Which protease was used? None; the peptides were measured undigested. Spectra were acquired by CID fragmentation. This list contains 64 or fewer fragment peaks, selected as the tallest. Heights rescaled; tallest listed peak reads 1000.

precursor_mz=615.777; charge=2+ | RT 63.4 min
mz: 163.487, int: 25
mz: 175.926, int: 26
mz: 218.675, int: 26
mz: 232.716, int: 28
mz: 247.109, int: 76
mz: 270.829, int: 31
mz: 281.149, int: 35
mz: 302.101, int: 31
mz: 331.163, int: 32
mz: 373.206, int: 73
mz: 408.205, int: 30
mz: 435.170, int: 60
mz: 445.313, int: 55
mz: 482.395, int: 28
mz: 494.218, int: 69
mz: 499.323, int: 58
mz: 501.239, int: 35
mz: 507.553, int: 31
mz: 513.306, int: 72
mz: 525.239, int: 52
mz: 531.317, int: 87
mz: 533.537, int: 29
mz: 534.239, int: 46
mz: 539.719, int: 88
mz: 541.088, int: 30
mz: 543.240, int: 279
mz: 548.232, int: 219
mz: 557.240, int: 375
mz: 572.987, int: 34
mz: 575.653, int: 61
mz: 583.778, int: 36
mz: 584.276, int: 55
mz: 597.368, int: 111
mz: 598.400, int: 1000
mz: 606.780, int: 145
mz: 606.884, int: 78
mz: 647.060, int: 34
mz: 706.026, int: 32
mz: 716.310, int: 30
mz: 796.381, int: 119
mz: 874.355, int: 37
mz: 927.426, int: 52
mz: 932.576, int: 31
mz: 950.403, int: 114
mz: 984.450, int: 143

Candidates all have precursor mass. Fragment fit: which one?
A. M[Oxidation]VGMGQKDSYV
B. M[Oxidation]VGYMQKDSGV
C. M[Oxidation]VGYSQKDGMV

Candidate A. Count of matched b and y ions: 8 for A, 4 for B and 4 for C.

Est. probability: 99%
Matched peaks: b(2) = 247.109; y(2) = 281.149; KDS internal = 331.163; b(4) = 435.170; b(10)-H2O 2+ = 548.232; b(10) 2+ = 557.240; parent-CH4SO 2+ = 583.778; parent-H2O 2+ = 606.780; y(7) = 796.381; y(8) = 927.426; b(9) = 950.403; y(9) = 984.450